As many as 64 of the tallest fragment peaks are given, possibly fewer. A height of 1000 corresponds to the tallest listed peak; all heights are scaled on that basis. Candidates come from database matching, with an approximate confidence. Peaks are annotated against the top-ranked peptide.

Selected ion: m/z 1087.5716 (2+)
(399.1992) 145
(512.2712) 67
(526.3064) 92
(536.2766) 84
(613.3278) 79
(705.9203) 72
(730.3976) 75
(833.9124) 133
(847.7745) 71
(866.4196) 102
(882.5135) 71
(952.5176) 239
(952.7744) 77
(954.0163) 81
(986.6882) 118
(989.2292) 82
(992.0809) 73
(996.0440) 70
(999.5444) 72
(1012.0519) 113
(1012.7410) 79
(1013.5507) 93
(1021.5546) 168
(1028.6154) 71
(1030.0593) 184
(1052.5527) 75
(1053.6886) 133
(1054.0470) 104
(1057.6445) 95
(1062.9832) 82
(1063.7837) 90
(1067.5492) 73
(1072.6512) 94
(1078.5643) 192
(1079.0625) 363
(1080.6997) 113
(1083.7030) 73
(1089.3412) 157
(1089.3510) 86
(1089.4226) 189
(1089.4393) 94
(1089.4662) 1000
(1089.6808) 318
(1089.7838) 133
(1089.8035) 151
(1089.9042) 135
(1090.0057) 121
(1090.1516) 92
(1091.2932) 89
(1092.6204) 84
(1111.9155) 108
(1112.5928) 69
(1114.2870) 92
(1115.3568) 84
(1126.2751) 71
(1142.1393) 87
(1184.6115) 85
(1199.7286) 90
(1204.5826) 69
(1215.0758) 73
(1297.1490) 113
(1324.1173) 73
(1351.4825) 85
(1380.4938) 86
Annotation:
399.20 → y3 +KHD
613.33 → y5 +TL
882.51 → y7 +RL
952.52 → b17(2+)
536.28 → b6-H2O
1012.05 → b18-H2O(2+)
1078.56 → precursor-H2O(2+)
1079.06 → precursor-NH3(2+)
Shortlist: {"APQGSLGEYLFERLTLKHD": "possible"}
Neutral mass: 2173.129 Da

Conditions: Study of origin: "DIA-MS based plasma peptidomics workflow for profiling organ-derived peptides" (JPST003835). Sample source (organism): Mus musculus. Sample details: material: liver; extract: endogenous peptide extract. The spectra come from peptides that were not subjected to protease digestion. Instrument of acquisition: timsTOF HT.